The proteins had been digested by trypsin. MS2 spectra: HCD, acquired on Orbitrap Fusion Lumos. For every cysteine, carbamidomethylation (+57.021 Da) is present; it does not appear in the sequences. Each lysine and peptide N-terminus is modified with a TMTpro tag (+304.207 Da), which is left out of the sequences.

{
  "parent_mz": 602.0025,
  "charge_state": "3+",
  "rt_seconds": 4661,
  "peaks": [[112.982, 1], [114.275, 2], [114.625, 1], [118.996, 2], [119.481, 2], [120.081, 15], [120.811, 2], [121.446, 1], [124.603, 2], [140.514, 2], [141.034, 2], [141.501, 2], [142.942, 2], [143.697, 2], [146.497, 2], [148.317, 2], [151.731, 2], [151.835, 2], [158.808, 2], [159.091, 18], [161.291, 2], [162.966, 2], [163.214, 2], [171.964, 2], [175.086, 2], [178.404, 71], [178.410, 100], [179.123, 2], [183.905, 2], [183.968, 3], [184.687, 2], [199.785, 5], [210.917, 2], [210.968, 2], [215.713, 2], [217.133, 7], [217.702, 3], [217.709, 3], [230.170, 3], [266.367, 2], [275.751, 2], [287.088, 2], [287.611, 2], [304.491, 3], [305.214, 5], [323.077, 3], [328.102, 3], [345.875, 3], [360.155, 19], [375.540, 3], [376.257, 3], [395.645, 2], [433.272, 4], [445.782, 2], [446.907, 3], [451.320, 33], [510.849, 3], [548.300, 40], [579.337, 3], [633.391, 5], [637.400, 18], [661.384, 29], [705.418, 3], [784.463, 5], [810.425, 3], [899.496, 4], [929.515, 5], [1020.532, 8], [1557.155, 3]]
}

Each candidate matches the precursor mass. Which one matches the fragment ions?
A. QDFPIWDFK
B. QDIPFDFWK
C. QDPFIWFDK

Answer: B, QDIPFDFWK. Matching the b and y ions to the spectrum gives 4 for A, 8 for B and 4 for C.

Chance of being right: 99%
Peaks accounted for:
  120.081 immonium F
  159.091 immonium W
  305.214 intact tag
  360.155 internal PFD
  433.272 b1
  451.320 y1
  548.300 b2
  633.391 a3
  637.400 y2
  661.384 b3
  784.463 y3
  899.496 y4
  1020.532 b6